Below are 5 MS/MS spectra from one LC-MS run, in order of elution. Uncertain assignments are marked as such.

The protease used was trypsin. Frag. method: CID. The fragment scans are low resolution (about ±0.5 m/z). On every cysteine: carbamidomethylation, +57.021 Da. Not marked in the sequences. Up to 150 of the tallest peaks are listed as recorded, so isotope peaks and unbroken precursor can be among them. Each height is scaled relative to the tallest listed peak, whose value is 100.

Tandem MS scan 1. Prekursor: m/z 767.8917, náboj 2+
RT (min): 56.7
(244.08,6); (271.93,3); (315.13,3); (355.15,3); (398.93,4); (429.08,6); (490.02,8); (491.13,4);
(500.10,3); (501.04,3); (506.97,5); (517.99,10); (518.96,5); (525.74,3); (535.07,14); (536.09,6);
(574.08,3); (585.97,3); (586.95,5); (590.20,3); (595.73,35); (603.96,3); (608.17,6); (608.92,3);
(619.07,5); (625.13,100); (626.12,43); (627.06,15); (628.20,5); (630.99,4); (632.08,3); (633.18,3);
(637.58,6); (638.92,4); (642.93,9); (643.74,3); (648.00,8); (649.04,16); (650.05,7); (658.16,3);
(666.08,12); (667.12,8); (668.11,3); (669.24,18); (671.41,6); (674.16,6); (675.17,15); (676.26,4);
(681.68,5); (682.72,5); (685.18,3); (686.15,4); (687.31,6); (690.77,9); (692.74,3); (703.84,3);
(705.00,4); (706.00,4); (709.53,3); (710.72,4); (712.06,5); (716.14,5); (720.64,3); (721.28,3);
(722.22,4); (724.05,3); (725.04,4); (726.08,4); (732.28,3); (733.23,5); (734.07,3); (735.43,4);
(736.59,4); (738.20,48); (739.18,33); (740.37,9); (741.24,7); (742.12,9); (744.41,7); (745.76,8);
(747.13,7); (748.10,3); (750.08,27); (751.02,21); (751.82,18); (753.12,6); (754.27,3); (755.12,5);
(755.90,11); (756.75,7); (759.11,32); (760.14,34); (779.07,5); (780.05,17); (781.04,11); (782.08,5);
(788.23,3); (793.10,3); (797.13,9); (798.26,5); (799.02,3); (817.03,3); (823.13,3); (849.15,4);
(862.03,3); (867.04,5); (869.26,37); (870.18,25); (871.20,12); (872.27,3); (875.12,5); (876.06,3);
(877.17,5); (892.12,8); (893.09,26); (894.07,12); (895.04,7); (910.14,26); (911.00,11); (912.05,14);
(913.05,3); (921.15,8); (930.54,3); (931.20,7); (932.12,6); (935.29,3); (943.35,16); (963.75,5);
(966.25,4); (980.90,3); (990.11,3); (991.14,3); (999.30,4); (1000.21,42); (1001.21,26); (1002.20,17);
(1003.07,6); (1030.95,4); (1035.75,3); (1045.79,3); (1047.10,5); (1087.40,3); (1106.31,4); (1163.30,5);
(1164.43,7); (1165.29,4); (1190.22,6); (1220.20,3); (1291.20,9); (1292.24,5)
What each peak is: 429.08 y4; 517.99 b5-NH3; 535.07 b5; 536.09 b5 isotope; 608.17 y6-NH3; 625.13 y6; 626.12 y6 isotope; 648.00 b6-H2O; 649.04 b6-NH3; 650.05 b6-NH3 isotope; 666.08 b6; 738.20 y7; 759.11 parent-H2O++; 779.07 b7-H2O; 780.05 b7-NH3; 797.13 b7; 798.26 b7 isotope; 869.26 y8; 870.18 y8 isotope; 892.12 b8-H2O; 893.09 b8-NH3; 894.07 b8-NH3 isotope; 910.14 b8; 911.00 b8 isotope; 1000.21 y9; 1001.21 y9 isotope; 1106.31 b10; 1163.30 y10
Leading candidate: LGSNYMMLPVNAPK
Assignment confidence: 99%
Could also be: none
Formula: C68H111N17O19S2; Calculated mass: 1533.7684 Da; Intensity explained: 42%; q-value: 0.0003; Observed mass: 1533.769 Da

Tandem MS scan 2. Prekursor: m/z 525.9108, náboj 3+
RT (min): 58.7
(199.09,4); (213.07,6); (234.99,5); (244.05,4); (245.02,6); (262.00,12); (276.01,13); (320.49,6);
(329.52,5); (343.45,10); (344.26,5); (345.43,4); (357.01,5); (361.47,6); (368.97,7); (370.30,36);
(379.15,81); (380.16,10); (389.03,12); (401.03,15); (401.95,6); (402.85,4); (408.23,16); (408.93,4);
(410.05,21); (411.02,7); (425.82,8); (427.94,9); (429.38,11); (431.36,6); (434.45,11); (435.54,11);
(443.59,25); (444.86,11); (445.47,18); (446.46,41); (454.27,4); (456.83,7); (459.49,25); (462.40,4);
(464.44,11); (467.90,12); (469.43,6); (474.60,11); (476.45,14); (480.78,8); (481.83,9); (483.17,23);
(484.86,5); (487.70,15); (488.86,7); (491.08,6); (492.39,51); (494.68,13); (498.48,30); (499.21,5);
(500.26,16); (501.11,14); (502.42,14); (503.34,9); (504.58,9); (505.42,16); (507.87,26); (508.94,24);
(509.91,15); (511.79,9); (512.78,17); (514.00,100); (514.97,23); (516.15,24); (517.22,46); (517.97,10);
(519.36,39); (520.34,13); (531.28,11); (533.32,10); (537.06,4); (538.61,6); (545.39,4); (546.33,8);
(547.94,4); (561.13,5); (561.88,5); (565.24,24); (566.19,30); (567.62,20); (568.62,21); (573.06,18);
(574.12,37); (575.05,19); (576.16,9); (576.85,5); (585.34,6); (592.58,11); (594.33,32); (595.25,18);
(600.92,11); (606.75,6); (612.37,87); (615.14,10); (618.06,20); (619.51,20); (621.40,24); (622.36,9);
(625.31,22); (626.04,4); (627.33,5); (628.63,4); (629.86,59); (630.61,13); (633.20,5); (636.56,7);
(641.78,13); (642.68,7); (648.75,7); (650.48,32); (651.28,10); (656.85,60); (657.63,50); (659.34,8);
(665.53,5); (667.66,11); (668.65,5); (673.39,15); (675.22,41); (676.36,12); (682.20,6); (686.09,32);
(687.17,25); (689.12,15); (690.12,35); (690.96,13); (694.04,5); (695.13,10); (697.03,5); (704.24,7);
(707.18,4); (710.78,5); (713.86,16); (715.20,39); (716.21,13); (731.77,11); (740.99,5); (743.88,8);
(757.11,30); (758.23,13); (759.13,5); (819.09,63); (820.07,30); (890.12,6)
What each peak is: 276.01 y2; 343.45 b6++; 379.15 b7++; 389.03 y3; 410.05 y6++; 443.59 b8++; 573.06 b5; 594.33 b10++; 650.48 b11++; 686.09 b6; 690.12 y5; 690.96 y5 isotope; 695.13 y11++; 715.20 b12++; 757.11 b7; 758.23 b7 isotope; 819.09 y6; 820.07 y6 isotope
Leading candidate: EGQEELAEDWLEK
Assignment confidence: 65%
Could also be: EGQEEIAEDWLEK (prob. 25%)
The sequence fits with Ile and with Leu.
Observed mass: 1574.711 Da

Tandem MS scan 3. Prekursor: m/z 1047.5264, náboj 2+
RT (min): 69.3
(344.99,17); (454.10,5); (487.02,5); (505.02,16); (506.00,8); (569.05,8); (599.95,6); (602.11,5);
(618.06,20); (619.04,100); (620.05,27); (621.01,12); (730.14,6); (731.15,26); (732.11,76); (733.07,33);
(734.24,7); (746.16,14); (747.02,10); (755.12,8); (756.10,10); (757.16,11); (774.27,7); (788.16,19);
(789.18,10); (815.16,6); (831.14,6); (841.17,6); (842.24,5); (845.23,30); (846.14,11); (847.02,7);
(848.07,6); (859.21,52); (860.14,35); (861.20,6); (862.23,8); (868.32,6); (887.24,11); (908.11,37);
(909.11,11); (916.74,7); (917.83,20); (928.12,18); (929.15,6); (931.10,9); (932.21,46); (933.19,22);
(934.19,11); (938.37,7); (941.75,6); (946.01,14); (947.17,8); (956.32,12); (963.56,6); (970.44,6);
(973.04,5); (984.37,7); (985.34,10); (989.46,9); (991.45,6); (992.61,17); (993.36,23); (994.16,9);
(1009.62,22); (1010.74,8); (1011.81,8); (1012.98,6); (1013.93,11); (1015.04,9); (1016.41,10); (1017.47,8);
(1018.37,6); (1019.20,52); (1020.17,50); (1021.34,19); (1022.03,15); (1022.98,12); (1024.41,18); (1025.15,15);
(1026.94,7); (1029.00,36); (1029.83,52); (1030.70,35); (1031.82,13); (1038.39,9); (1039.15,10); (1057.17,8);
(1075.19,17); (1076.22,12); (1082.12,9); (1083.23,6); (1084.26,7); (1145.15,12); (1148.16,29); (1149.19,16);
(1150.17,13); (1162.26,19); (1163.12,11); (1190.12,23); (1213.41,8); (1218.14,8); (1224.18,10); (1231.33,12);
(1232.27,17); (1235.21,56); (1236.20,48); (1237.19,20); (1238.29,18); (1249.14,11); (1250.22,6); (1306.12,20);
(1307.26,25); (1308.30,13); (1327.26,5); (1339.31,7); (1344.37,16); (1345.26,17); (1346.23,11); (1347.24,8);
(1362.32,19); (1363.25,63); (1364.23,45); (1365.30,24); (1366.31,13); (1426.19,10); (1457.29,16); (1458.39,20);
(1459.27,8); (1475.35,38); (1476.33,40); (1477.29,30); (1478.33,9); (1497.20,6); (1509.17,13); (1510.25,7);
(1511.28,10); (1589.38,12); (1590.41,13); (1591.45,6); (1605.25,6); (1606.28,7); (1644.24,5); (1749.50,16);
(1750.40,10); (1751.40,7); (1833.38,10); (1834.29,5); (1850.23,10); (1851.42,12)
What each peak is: 344.99 y3; 487.02 y4-H2O; 505.02 y4; 599.95 b5-H2O; 618.06 b5; 619.04 y5; 620.05 y5 isotope; 731.15 b6; 732.11 y6; 733.07 y6 isotope; 788.16 b7; 789.18 b7 isotope; 831.14 a8; 841.17 b8-H2O; 845.23 y7; 846.14 y7 isotope; 859.21 b8; 860.14 b8 isotope; 928.12 b9-H2O; 929.15 b9-H2O isotope; 932.21 y8; 933.19 y8 isotope; 1019.20 y9; 1038.39 parent-H2O++; 1057.17 b10-H2O; 1075.19 b10; 1076.22 b10 isotope; 1148.16 y10; 1149.19 y10 isotope; 1162.26 b11; 1163.12 b11 isotope; 1231.33 b12-H2O; 1235.21 y11; 1236.20 y11 isotope; 1344.37 b13-H2O; 1362.32 b13; 1363.25 y13; 1364.23 y13 isotope; 1475.35 b14; 1476.33 y14; 1477.29 y14 isotope; 1589.38 b15; 1590.41 b15 isotope; 1749.50 b16; 1750.40 b16 isotope
Leading candidate: IFVEELGASESSLLNCTPK
Assignment confidence: 99%
Could also be: none
Formula: C91H148N22O32S; Calculated mass: 2093.0351 Da; Intensity explained: 49%; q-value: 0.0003; Observed mass: 2093.038 Da

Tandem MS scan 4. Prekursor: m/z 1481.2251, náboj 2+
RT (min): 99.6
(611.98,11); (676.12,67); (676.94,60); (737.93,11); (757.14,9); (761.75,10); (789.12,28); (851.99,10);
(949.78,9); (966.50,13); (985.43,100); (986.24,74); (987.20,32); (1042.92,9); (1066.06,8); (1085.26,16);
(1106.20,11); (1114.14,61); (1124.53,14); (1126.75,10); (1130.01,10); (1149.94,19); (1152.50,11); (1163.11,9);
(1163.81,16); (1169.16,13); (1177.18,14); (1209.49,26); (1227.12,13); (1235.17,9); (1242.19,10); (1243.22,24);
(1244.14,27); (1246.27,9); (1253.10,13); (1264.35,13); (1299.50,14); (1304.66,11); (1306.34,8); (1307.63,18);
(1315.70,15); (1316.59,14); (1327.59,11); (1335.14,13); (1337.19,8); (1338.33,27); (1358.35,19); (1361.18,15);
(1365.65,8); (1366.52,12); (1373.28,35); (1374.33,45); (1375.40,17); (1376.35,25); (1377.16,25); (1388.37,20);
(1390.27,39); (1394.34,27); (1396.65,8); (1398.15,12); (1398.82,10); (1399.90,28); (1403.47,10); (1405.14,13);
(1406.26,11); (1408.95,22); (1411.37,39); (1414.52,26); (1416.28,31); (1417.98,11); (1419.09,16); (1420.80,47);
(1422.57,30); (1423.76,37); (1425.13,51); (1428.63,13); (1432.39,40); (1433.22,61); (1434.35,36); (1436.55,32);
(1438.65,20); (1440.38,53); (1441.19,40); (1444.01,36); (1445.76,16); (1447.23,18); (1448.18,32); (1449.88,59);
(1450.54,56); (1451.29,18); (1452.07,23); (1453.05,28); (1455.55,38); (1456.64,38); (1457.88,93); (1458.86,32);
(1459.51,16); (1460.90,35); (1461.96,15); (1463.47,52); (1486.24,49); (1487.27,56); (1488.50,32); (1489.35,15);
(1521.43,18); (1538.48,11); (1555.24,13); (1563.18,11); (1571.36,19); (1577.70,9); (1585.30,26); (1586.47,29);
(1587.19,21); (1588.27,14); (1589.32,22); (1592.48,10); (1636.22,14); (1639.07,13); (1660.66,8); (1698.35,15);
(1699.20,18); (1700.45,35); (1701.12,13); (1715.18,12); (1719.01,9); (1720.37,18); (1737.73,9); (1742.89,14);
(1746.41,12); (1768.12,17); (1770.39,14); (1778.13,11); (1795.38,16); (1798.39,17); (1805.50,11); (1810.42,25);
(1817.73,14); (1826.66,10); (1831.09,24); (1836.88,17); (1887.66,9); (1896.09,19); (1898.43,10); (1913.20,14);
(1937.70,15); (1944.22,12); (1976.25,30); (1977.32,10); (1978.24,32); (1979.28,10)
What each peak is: 676.12 y6; 789.12 y7; 985.43 y9; 986.24 y9 isotope; 1358.35 b12-H2O; 1374.33 y24++; 1376.35 b12; 1377.16 b12 isotope
Leading candidate: TICEDSDPMDVLVLMQEPVLPGSFLR
Assignment confidence: 90%
Could also be: none
Formula: C129H209N31O42S3; Calculated mass: 2960.4334 Da; Intensity explained: 11%; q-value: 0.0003; Observed mass: 2960.436 Da

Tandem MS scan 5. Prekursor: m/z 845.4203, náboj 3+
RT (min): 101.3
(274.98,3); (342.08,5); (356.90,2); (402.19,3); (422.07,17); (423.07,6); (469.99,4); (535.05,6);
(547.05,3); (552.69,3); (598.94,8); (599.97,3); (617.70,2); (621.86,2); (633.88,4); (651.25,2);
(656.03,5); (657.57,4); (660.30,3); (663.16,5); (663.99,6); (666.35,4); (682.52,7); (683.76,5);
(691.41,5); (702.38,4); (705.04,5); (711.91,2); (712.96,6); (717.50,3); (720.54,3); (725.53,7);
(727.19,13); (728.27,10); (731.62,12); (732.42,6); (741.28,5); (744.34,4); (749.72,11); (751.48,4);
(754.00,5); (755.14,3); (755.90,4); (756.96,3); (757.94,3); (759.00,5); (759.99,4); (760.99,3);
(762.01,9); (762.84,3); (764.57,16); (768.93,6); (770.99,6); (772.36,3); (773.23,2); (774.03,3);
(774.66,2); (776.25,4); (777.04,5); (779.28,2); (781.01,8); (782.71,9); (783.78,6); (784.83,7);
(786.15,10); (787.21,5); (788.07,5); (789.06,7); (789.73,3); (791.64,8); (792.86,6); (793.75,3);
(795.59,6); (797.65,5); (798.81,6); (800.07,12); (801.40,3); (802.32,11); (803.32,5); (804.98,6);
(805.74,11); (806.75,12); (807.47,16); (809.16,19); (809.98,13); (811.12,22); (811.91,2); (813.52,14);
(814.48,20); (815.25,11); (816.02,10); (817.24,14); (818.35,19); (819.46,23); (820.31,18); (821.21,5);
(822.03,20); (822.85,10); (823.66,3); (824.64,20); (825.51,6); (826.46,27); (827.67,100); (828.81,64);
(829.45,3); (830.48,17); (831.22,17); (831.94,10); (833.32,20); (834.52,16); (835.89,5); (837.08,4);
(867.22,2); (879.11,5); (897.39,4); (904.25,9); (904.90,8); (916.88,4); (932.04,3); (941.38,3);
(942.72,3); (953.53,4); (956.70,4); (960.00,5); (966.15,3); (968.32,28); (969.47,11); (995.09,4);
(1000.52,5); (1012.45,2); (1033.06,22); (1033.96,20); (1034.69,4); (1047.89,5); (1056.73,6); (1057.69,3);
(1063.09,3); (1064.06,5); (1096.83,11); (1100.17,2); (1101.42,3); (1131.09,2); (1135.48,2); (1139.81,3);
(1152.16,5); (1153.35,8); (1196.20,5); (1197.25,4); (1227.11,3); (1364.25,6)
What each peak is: 342.08 b3; 422.07 y3; 423.07 y3 isotope; 598.94 b12++; 727.19 b7 or b15++; 762.01 y14++; 819.46 b17-H2O++; 941.38 b9; 968.32 y19++; 1012.45 b10; 1033.06 y20++
Leading candidate: (-17.03)-QMVQEGALTALASVADSSQELFQK
Assignment confidence: 99%
Could also be: none
Formula: C109H176N28O39S; Calculated mass: 2533.2370 Da; Intensity explained: 11%; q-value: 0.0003; Observed mass: 2533.239 Da